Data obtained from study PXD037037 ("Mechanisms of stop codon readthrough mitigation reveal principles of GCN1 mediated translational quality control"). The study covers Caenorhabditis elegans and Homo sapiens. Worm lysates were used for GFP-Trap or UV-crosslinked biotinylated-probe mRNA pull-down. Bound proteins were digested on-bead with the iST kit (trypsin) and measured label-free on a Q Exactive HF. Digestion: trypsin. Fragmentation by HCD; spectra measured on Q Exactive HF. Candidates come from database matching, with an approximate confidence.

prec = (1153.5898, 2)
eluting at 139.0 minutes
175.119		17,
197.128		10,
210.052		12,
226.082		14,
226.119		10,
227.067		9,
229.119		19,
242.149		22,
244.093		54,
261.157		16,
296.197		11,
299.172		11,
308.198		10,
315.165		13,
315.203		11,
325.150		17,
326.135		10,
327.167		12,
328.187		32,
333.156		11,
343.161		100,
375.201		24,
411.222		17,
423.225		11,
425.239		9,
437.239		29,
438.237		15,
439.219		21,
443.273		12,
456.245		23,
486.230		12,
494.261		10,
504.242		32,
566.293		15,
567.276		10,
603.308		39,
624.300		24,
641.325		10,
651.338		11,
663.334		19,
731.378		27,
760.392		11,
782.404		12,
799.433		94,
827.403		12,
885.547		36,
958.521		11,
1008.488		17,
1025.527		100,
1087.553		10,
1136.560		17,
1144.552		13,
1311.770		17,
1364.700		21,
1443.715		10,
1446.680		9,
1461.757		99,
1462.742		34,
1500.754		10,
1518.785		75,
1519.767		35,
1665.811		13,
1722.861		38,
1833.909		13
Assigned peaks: 261.157: y2, 375.201: y3, 504.242: y4, 603.308: y5, 799.433: y7, 1025.527: y9, 1364.700: y12, 1461.757: y13, 731.378: y13++, 1518.785: y14, 1722.861: y16, 244.093: b2, 343.161: b3, 456.245: b4, 641.325: b6, 486.230: y4-H2O, 782.404: y7-NH3, 1008.488: y9-NH3, 1136.560: y10-H2O, 1500.754: y14-H2O, 1833.909: y17-NH3, 226.082: b2-H2O, 227.067: b2-NH3, 325.150: b3-H2O, 326.135: b3-NH3, 438.237: b4-H2O, 439.219: b4-NH3, 566.293: b5-H2O, 567.276: b5-NH3, 624.300: b6-NH3, 827.403: b8-H2O, 315.165: a3, 197.128: internal-PV, 229.119: internal-VE, 242.149: internal-IQ, 296.197: internal-PVV, 299.172: internal-IQG, 308.198: internal-PPI, 328.187: internal-DVI, 333.156: internal-QGF, 423.225: internal-PEPV, 425.239: internal-EPVV, 437.239: internal-PPIE, 651.338: internal-PEPVVE, 663.334: internal-PPIEPE
Peptide matches:
#1 QDVIQGFGPPIEPEPVVENNK (confidence 99%)
Modified residues: none
Precursor error: +2.6 ppm
Intensity explained: 80%
Bond coverage: 14 of 20
Protein match: Polypeptide N-acetylgalactosaminyltransferase 5 (gly-5, Q95ZJ1)
Position in protein: 59-79
Species: Caenorhabditis elegans
Neutral mass: 2305.165 Da